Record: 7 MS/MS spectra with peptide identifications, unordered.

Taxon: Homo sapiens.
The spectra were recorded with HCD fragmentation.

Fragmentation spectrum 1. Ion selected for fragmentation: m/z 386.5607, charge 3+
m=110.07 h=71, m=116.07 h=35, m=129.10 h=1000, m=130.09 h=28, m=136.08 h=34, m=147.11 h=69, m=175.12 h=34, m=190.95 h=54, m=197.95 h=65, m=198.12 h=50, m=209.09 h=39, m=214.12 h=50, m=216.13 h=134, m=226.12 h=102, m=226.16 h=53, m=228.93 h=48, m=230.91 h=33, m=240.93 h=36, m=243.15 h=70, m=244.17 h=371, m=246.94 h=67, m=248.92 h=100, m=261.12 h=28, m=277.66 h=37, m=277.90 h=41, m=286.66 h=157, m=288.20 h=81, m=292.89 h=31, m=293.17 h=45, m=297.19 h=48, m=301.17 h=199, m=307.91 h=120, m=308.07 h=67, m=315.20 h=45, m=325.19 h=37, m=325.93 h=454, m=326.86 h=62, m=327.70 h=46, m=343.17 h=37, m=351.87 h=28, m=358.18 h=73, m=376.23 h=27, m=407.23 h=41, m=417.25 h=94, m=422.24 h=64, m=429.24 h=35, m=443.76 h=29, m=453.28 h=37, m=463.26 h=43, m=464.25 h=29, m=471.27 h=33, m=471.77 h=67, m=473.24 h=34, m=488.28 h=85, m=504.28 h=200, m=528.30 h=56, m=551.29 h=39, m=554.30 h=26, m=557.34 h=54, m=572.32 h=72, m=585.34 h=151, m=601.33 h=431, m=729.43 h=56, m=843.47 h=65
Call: SKVNKPPYPK [high, 99%]
Source protein: Plastin-3 (PLS3, P13797) | Residues the ladder does not order: S1-K2
Annotated peaks:
m=110.07 h=71 <unassigned>, m=116.07 h=35 <unassigned>, m=129.10 h=1000 <y1-H2O>, m=130.09 h=28 <y1-NH3>, m=136.08 h=34 <imm Y>, m=147.11 h=69 <y1>, m=175.12 h=34 <unassigned>, m=190.95 h=54 <unassigned>, m=197.95 h=65 <unassigned>, m=198.12 h=50 <b2-H2O>, m=209.09 h=39 <unassigned>, m=214.12 h=50 <unassigned>, m=216.13 h=134 <b2>, m=226.12 h=102 <unassigned>, m=226.16 h=53 <y2-H2O>, m=228.93 h=48 <unassigned>, m=230.91 h=33 <unassigned>, m=240.93 h=36 <unassigned>, m=243.15 h=70 <unassigned>, m=244.17 h=371 <y2>, m=246.94 h=67 <unassigned>, m=248.92 h=100 <unassigned>, m=261.12 h=28 <unassigned>, m=277.66 h=37 <unassigned>, m=277.90 h=41 <unassigned>, m=286.66 h=157 <unassigned>, m=288.20 h=81 <unassigned>, m=292.89 h=31 <unassigned>, m=293.17 h=45 <unassigned>, m=297.19 h=48 <b3-H2O>, m=301.17 h=199 <y5++>, m=307.91 h=120 <unassigned>, m=308.07 h=67 <unassigned>, m=315.20 h=45 <b3>, m=325.19 h=37 <unassigned>, m=325.93 h=454 <unassigned>, m=326.86 h=62 <unassigned>, m=327.70 h=46 <b6++>, m=343.17 h=37 <unassigned>, m=351.87 h=28 <unassigned>, m=358.18 h=73 <internal PPY>, m=376.23 h=27 <b7++>, m=407.23 h=41 <y3>, m=417.25 h=94 <unassigned>, m=422.24 h=64 <y7++>, m=429.24 h=35 <b4>, m=443.76 h=29 <unassigned>, m=453.28 h=37 <unassigned>, m=463.26 h=43 <y8-NH3++>, m=464.25 h=29 <unassigned>, m=471.27 h=33 <unassigned>, m=471.77 h=67 <y8++>, m=473.24 h=34 <unassigned>, m=488.28 h=85 <unassigned>, m=504.28 h=200 <y4>, m=528.30 h=56 <unassigned>, m=551.29 h=39 <unassigned>, m=554.30 h=26 <unassigned>, m=557.34 h=54 <b5>, m=572.32 h=72 <unassigned>, m=585.34 h=151 <unassigned>, m=601.33 h=431 <y5>, m=729.43 h=56 <y6>, m=843.47 h=65 <y7>

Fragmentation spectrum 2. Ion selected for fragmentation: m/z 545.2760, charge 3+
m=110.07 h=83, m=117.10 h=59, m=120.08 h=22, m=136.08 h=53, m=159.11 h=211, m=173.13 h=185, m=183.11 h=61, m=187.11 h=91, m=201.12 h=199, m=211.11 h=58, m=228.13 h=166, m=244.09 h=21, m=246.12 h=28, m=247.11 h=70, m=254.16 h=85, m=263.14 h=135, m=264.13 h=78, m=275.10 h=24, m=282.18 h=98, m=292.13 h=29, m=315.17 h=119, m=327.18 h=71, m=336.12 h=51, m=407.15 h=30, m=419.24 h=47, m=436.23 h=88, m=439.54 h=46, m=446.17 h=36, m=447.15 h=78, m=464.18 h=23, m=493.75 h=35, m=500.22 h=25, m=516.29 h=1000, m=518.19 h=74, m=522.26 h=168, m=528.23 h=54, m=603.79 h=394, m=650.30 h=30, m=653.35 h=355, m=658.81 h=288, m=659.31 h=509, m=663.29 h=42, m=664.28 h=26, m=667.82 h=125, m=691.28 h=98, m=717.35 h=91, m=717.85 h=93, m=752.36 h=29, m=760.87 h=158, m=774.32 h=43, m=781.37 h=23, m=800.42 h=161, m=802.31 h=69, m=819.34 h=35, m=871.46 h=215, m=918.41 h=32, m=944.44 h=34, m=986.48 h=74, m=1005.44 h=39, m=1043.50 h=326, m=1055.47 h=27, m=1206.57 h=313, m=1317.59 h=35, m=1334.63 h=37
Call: ISVQYGDAFHPRPF [high, 99%]
Source protein: GTP-binding protein Rhes (RASD2, Q96D21) | Residues the ladder does not order: P13-F14
Annotated peaks:
m=110.07 h=83 <imm H>, m=117.10 h=59 <unassigned>, m=120.08 h=22 <imm F>, m=136.08 h=53 <imm Y>, m=159.11 h=211 <internal SV-CO>, m=173.13 h=185 <a2>, m=183.11 h=61 <b2-H2O>, m=187.11 h=91 <internal SV>, m=201.12 h=199 <b2>, m=211.11 h=58 <unassigned>, m=228.13 h=166 <internal VQ>, m=244.09 h=21 <internal GDA>, m=246.12 h=28 <unassigned>, m=247.11 h=70 <unassigned>, m=254.16 h=85 <internal PR>, m=263.14 h=135 <y2>, m=264.13 h=78 <internal QY-CO>, m=275.10 h=24 <unassigned>, m=282.18 h=98 <b3-H2O>, m=292.13 h=29 <internal QY>, m=315.17 h=119 <internal SVQ>, m=327.18 h=71 <y5++>, m=336.12 h=51 <internal YGD>, m=407.15 h=30 <internal YGDA>, m=419.24 h=47 <y3>, m=436.23 h=88 <y7++>, m=439.54 h=46 <unassigned>, m=446.17 h=36 <unassigned>, m=447.15 h=78 <unassigned>, m=464.18 h=23 <internal QYGD>, m=493.75 h=35 <y8++>, m=500.22 h=25 <unassigned>, m=516.29 h=1000 <y4>, m=518.19 h=74 <unassigned>, m=522.26 h=168 <y9++>, m=528.23 h=54 <unassigned>, m=603.79 h=394 <y10++>, m=650.30 h=30 <unassigned>, m=653.35 h=355 <y5>, m=658.81 h=288 <y11-H2O++>, m=659.31 h=509 <y11-NH3++>, m=663.29 h=42 <unassigned>, m=664.28 h=26 <unassigned>, m=667.82 h=125 <y11++>, m=691.28 h=98 <unassigned>, m=717.35 h=91 <y12++>, m=717.85 h=93 <y12++ M+1>, m=752.36 h=29 <y13-NH3++>, m=760.87 h=158 <y13++>, m=774.32 h=43 <unassigned>, m=781.37 h=23 <unassigned>, m=800.42 h=161 <y6>, m=802.31 h=69 <unassigned>, m=819.34 h=35 <unassigned>, m=871.46 h=215 <y7>, m=918.41 h=32 <unassigned>, m=944.44 h=34 <unassigned>, m=986.48 h=74 <y8>, m=1005.44 h=39 <unassigned>, m=1043.50 h=326 <y9>, m=1055.47 h=27 <unassigned>, m=1206.57 h=313 <y10>, m=1317.59 h=35 <y11-NH3>, m=1334.63 h=37 <y11>

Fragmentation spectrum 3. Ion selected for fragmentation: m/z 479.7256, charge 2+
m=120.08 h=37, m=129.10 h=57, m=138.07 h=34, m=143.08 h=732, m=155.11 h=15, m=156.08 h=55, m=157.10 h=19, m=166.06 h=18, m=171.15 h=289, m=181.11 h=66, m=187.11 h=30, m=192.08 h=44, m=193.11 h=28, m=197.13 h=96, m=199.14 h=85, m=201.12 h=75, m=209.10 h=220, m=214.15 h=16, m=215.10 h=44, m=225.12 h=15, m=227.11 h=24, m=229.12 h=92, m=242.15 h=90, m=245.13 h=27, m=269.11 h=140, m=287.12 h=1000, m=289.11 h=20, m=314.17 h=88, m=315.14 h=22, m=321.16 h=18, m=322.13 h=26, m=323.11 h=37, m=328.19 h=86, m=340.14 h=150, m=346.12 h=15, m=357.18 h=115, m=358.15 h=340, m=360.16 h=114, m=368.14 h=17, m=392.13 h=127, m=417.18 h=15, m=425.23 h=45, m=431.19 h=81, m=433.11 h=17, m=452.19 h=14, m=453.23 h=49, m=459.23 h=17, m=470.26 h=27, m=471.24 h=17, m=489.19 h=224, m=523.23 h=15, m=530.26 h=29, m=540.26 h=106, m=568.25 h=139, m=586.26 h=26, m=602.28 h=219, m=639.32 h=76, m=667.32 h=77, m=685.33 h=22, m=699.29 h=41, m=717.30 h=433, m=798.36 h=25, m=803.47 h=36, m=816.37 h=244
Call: [+43.0058]-VVDLMAHM [high, 99%]
Source protein: Glyceraldehyde-3-phosphate dehydrogenase (GAPDH, P04406) | Residues the ladder does not order: H7-M8
Annotated peaks:
m=120.08 h=37 <unassigned>, m=129.10 h=57 <unassigned>, m=138.07 h=34 <unassigned>, m=143.08 h=732 <b1>, m=155.11 h=15 <unassigned>, m=156.08 h=55 <unassigned>, m=157.10 h=19 <unassigned>, m=166.06 h=18 <unassigned>, m=171.15 h=289 <unassigned>, m=181.11 h=66 <internal AH-CO>, m=187.11 h=30 <internal VD-CO>, m=192.08 h=44 <unassigned>, m=193.11 h=28 <unassigned>, m=197.13 h=96 <unassigned>, m=199.14 h=85 <unassigned>, m=201.12 h=75 <internal DL-CO>, m=209.10 h=220 <internal AH>, m=214.15 h=16 <a2>, m=215.10 h=44 <internal VD>, m=225.12 h=15 <unassigned>, m=227.11 h=24 <unassigned>, m=229.12 h=92 <internal DL>, m=242.15 h=90 <b2>, m=245.13 h=27 <internal LM>, m=269.11 h=140 <y2-H2O>, m=287.12 h=1000 <y2>, m=289.11 h=20 <unassigned>, m=314.17 h=88 <unassigned>, m=315.14 h=22 <unassigned>, m=321.16 h=18 <unassigned>, m=322.13 h=26 <unassigned>, m=323.11 h=37 <unassigned>, m=328.19 h=86 <internal VDL>, m=340.14 h=150 <y3-H2O>, m=346.12 h=15 <unassigned>, m=357.18 h=115 <b3>, m=358.15 h=340 <y3>, m=360.16 h=114 <internal DLM>, m=368.14 h=17 <unassigned>, m=392.13 h=127 <unassigned>, m=417.18 h=15 <unassigned>, m=425.23 h=45 <unassigned>, m=431.19 h=81 <internal DLMA>, m=433.11 h=17 <unassigned>, m=452.19 h=14 <unassigned>, m=453.23 h=49 <internal LMAH>, m=459.23 h=17 <internal VDLM>, m=470.26 h=27 <b4>, m=471.24 h=17 <unassigned>, m=489.19 h=224 <y4>, m=523.23 h=15 <unassigned>, m=530.26 h=29 <unassigned>, m=540.26 h=106 <unassigned>, m=568.25 h=139 <unassigned>, m=586.26 h=26 <unassigned>, m=602.28 h=219 <y5>, m=639.32 h=76 <unassigned>, m=667.32 h=77 <unassigned>, m=685.33 h=22 <unassigned>, m=699.29 h=41 <y6-H2O>, m=717.30 h=433 <y6>, m=798.36 h=25 <y7-H2O>, m=803.47 h=36 <unassigned>, m=816.37 h=244 <y7>

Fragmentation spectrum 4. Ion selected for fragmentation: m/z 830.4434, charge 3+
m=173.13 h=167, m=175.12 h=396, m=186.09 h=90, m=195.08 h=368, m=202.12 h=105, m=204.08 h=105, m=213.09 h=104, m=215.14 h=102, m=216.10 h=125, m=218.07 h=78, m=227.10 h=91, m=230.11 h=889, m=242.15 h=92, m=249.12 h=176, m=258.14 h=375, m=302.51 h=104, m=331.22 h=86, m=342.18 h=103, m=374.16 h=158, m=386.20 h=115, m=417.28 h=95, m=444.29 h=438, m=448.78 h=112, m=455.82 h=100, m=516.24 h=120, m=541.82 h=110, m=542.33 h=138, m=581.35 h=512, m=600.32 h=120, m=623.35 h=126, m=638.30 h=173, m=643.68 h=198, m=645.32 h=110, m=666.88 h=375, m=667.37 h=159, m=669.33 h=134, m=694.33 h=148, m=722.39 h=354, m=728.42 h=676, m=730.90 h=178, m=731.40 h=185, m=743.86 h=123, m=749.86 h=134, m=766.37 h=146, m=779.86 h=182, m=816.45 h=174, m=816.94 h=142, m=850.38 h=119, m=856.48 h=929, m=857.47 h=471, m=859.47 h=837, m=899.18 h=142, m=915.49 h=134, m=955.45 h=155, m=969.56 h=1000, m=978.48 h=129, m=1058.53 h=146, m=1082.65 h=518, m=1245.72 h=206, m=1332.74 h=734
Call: [+42.0106]-SWARTQSGLQSYLLQFHGLVR [high, 99%]
Source protein: Endothelial protein C receptor (PROCR, Q9UNN8) | Residues the ladder does not order: S1-Q6, S7-L9, G18-V20
Annotated peaks:
m=173.13 h=167 <unassigned>, m=175.12 h=396 <y1>, m=186.09 h=90 <unassigned>, m=195.08 h=368 <unassigned>, m=202.12 h=105 <internal TQ-CO>, m=204.08 h=105 <unassigned>, m=213.09 h=104 <unassigned>, m=215.14 h=102 <unassigned>, m=216.10 h=125 <internal QS>, m=218.07 h=78 <unassigned>, m=227.10 h=91 <unassigned>, m=230.11 h=889 <internal TQ>, m=242.15 h=92 <internal LQ>, m=249.12 h=176 <unassigned>, m=258.14 h=375 <internal SGL>, m=302.51 h=104 <unassigned>, m=331.22 h=86 <unassigned>, m=342.18 h=103 <unassigned>, m=374.16 h=158 <internal TQSG>, m=386.20 h=115 <internal QSGL>, m=417.28 h=95 <unassigned>, m=444.29 h=438 <y4>, m=448.78 h=112 <unassigned>, m=455.82 h=100 <unassigned>, m=516.24 h=120 <unassigned>, m=541.82 h=110 <y9++>, m=542.33 h=138 <unassigned>, m=581.35 h=512 <y5>, m=600.32 h=120 <unassigned>, m=623.35 h=126 <y10++>, m=638.30 h=173 <unassigned>, m=643.68 h=198 <unassigned>, m=645.32 h=110 <unassigned>, m=666.88 h=375 <y11++>, m=667.37 h=159 <unassigned>, m=669.33 h=134 <unassigned>, m=694.33 h=148 <unassigned>, m=722.39 h=354 <y12-NH3++>, m=728.42 h=676 <y6>, m=730.90 h=178 <y12++>, m=731.40 h=185 <y12++ M+1>, m=743.86 h=123 <unassigned>, m=749.86 h=134 <unassigned>, m=766.37 h=146 <unassigned>, m=779.86 h=182 <unassigned>, m=816.45 h=174 <unassigned>, m=816.94 h=142 <unassigned>, m=850.38 h=119 <unassigned>, m=856.48 h=929 <y7>, m=857.47 h=471 <unassigned>, m=859.47 h=837 <y15++>, m=899.18 h=142 <unassigned>, m=915.49 h=134 <unassigned>, m=955.45 h=155 <unassigned>, m=969.56 h=1000 <y8>, m=978.48 h=129 <unassigned>, m=1058.53 h=146 <unassigned>, m=1082.65 h=518 <y9>, m=1245.72 h=206 <y10>, m=1332.74 h=734 <y11>

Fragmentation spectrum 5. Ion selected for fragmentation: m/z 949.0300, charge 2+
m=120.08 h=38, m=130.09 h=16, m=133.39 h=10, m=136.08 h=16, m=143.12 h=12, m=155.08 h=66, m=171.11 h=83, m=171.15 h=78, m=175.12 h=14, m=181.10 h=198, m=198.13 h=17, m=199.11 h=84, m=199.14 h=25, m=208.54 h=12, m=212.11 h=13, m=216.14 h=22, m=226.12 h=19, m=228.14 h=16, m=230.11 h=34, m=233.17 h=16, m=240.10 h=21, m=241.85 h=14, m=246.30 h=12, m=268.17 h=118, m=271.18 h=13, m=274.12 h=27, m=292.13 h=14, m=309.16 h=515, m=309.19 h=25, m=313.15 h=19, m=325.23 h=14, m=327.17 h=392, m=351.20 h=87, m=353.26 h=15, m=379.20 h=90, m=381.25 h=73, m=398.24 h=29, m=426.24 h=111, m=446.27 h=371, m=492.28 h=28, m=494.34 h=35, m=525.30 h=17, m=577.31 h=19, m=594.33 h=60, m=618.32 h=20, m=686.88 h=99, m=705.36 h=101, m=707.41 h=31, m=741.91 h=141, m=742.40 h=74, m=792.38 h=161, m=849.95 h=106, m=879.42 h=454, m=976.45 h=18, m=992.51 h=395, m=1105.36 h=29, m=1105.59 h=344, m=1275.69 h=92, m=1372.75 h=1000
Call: VVPTQPGLLLSSSGDGTLR [high, 99%]
Source protein: tRNA (guanine-N(7)-)-methyltransferase non-catalytic subunit WDR4 (WDR4, P57081) | Residues the ladder does not order: P3-Q5, G7-L8, G14-D15, G16-L18
Annotated peaks:
m=120.08 h=38 <unassigned>, m=130.09 h=16 <unassigned>, m=133.39 h=10 <unassigned>, m=136.08 h=16 <unassigned>, m=143.12 h=12 <internal GL-CO>, m=155.08 h=66 <internal PG>, m=171.11 h=83 <internal GL>, m=171.15 h=78 <a2>, m=175.12 h=14 <y1>, m=181.10 h=198 <internal PT-H2O>, m=198.13 h=17 <internal QP-CO>, m=199.11 h=84 <internal PT>, m=199.14 h=25 <b2>, m=208.54 h=12 <unassigned>, m=212.11 h=13 <internal TQ-H2O>, m=216.14 h=22 <unassigned>, m=226.12 h=19 <internal QP>, m=228.14 h=16 <unassigned>, m=230.11 h=34 <internal TQ>, m=233.17 h=16 <unassigned>, m=240.10 h=21 <unassigned>, m=241.85 h=14 <unassigned>, m=246.30 h=12 <unassigned>, m=268.17 h=118 <internal PGL>, m=271.18 h=13 <y2-NH3>, m=274.12 h=27 <unassigned>, m=292.13 h=14 <unassigned>, m=309.16 h=515 <internal PTQ-H2O>, m=309.19 h=25 <unassigned>, m=313.15 h=19 <unassigned>, m=325.23 h=14 <unassigned>, m=327.17 h=392 <internal PTQ>, m=351.20 h=87 <unassigned>, m=353.26 h=15 <unassigned>, m=379.20 h=90 <unassigned>, m=381.25 h=73 <internal PGLL>, m=398.24 h=29 <unassigned>, m=426.24 h=111 <internal VPTQ>, m=446.27 h=371 <y4>, m=492.28 h=28 <unassigned>, m=494.34 h=35 <internal PGLLL>, m=525.30 h=17 <b5>, m=577.31 h=19 <unassigned>, m=594.33 h=60 <internal PTQPGL>, m=618.32 h=20 <y6>, m=686.88 h=99 <y14++>, m=705.36 h=101 <y7>, m=707.41 h=31 <unassigned>, m=741.91 h=141 <y15-H2O++>, m=742.40 h=74 <y15-NH3++>, m=792.38 h=161 <y8>, m=849.95 h=106 <y17++>, m=879.42 h=454 <y9>, m=976.45 h=18 <unassigned>, m=992.51 h=395 <y10>, m=1105.36 h=29 <unassigned>, m=1105.59 h=344 <y11>, m=1275.69 h=92 <y13>, m=1372.75 h=1000 <y14>

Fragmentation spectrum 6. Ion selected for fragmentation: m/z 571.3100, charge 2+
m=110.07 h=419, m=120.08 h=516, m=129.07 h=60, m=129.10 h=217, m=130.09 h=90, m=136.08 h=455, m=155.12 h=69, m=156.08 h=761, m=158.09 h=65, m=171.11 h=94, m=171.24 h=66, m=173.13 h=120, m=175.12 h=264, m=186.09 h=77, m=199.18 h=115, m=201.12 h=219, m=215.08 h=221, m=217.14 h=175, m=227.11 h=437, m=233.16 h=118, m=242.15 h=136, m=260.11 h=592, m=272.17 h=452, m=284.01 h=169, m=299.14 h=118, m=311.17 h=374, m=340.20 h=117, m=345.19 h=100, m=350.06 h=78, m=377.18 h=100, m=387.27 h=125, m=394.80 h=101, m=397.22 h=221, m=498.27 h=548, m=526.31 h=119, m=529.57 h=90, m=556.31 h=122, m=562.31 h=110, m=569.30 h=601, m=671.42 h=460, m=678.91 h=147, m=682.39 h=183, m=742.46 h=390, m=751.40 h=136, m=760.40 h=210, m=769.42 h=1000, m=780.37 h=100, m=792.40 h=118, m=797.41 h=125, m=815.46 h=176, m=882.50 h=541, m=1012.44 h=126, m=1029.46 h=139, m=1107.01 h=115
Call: GAMLSLATGLAH [fairly high, 90%]
Source protein: TRPM8 channel-associated factor 1 (TCAF1, Q9Y4C2) | Residues the ladder does not order: G1-A2
Annotated peaks:
m=110.07 h=419 <imm H>, m=120.08 h=516 <unassigned>, m=129.07 h=60 <b2>, m=129.10 h=217 <unassigned>, m=130.09 h=90 <unassigned>, m=136.08 h=455 <unassigned>, m=155.12 h=69 <unassigned>, m=156.08 h=761 <y1>, m=158.09 h=65 <unassigned>, m=171.11 h=94 <internal GL>, m=171.24 h=66 <unassigned>, m=173.13 h=120 <internal LS-CO>, m=175.12 h=264 <unassigned>, m=186.09 h=77 <unassigned>, m=199.18 h=115 <unassigned>, m=201.12 h=219 <internal LS>, m=215.08 h=221 <unassigned>, m=217.14 h=175 <unassigned>, m=227.11 h=437 <y2>, m=233.16 h=118 <unassigned>, m=242.15 h=136 <internal GLA>, m=260.11 h=592 <b3>, m=272.17 h=452 <unassigned>, m=284.01 h=169 <unassigned>, m=299.14 h=118 <unassigned>, m=311.17 h=374 <unassigned>, m=340.20 h=117 <y3>, m=345.19 h=100 <unassigned>, m=350.06 h=78 <unassigned>, m=377.18 h=100 <unassigned>, m=387.27 h=125 <unassigned>, m=394.80 h=101 <unassigned>, m=397.22 h=221 <y4>, m=498.27 h=548 <y5>, m=526.31 h=119 <unassigned>, m=529.57 h=90 <unassigned>, m=556.31 h=122 <unassigned>, m=562.31 h=110 <unassigned>, m=569.30 h=601 <y6>, m=671.42 h=460 <unassigned>, m=678.91 h=147 <unassigned>, m=682.39 h=183 <y7>, m=742.46 h=390 <unassigned>, m=751.40 h=136 <unassigned>, m=760.40 h=210 <unassigned>, m=769.42 h=1000 <y8>, m=780.37 h=100 <unassigned>, m=792.40 h=118 <unassigned>, m=797.41 h=125 <unassigned>, m=815.46 h=176 <unassigned>, m=882.50 h=541 <y9>, m=1012.44 h=126 <unassigned>, m=1029.46 h=139 <unassigned>, m=1107.01 h=115 <unassigned>

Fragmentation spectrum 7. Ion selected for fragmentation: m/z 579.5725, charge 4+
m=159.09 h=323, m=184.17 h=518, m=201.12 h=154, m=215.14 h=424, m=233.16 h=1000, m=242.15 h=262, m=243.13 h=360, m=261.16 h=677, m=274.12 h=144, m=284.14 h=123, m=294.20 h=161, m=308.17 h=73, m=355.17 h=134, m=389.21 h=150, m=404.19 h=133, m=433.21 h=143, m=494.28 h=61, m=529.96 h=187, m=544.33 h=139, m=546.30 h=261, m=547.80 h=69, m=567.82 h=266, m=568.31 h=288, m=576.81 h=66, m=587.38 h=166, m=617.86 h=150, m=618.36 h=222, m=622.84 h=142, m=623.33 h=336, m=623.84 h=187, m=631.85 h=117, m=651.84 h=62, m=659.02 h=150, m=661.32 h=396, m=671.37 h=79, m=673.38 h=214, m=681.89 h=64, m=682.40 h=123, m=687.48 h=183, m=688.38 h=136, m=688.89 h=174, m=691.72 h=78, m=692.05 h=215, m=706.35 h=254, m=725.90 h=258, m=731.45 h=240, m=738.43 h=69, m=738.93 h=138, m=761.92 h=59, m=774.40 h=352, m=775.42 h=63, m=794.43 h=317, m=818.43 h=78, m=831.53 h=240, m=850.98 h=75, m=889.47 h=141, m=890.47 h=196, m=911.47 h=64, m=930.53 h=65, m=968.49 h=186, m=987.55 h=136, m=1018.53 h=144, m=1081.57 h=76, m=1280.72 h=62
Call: LEVSWLHGLKALGHLDLSGNR [high, 99%]
Source protein: Leucine-rich alpha-2-glycoprotein (LRG1, P02750) | Residues the ladder does not order: L1-E2, S4-W5, G8-L9, S18-R21
Annotated peaks:
m=159.09 h=323 <imm W>, m=184.17 h=518 <unassigned>, m=201.12 h=154 <unassigned>, m=215.14 h=424 <a2>, m=233.16 h=1000 <unassigned>, m=242.15 h=262 <internal ALG>, m=243.13 h=360 <b2>, m=261.16 h=677 <unassigned>, m=274.12 h=144 <unassigned>, m=284.14 h=123 <unassigned>, m=294.20 h=161 <unassigned>, m=308.17 h=73 <internal LHG>, m=355.17 h=134 <unassigned>, m=389.21 h=150 <unassigned>, m=404.19 h=133 <unassigned>, m=433.21 h=143 <y4>, m=494.28 h=61 <unassigned>, m=529.96 h=187 <y15+++>, m=544.33 h=139 <unassigned>, m=546.30 h=261 <y5>, m=547.80 h=69 <unassigned>, m=567.82 h=266 <y11-H2O++>, m=568.31 h=288 <unassigned>, m=576.81 h=66 <y11++>, m=587.38 h=166 <unassigned>, m=617.86 h=150 <b11++>, m=618.36 h=222 <b11++ M+1>, m=622.84 h=142 <unassigned>, m=623.33 h=336 <unassigned>, m=623.84 h=187 <unassigned>, m=631.85 h=117 <y12-H2O++>, m=651.84 h=62 <unassigned>, m=659.02 h=150 <unassigned>, m=661.32 h=396 <y6>, m=671.37 h=79 <unassigned>, m=673.38 h=214 <unassigned>, m=681.89 h=64 <unassigned>, m=682.40 h=123 <unassigned>, m=687.48 h=183 <unassigned>, m=688.38 h=136 <y13-H2O++>, m=688.89 h=174 <y13-NH3++>, m=691.72 h=78 <y19+++>, m=692.05 h=215 <unassigned>, m=706.35 h=254 <unassigned>, m=725.90 h=258 <y14++>, m=731.45 h=240 <unassigned>, m=738.43 h=69 <unassigned>, m=738.93 h=138 <unassigned>, m=761.92 h=59 <unassigned>, m=774.40 h=352 <y7>, m=775.42 h=63 <unassigned>, m=794.43 h=317 <y15++>, m=818.43 h=78 <unassigned>, m=831.53 h=240 <unassigned>, m=850.98 h=75 <y16++>, m=889.47 h=141 <unassigned>, m=890.47 h=196 <unassigned>, m=911.47 h=64 <y8>, m=930.53 h=65 <unassigned>, m=968.49 h=186 <y9>, m=987.55 h=136 <y18++>, m=1018.53 h=144 <unassigned>, m=1081.57 h=76 <y10>, m=1280.72 h=62 <y12>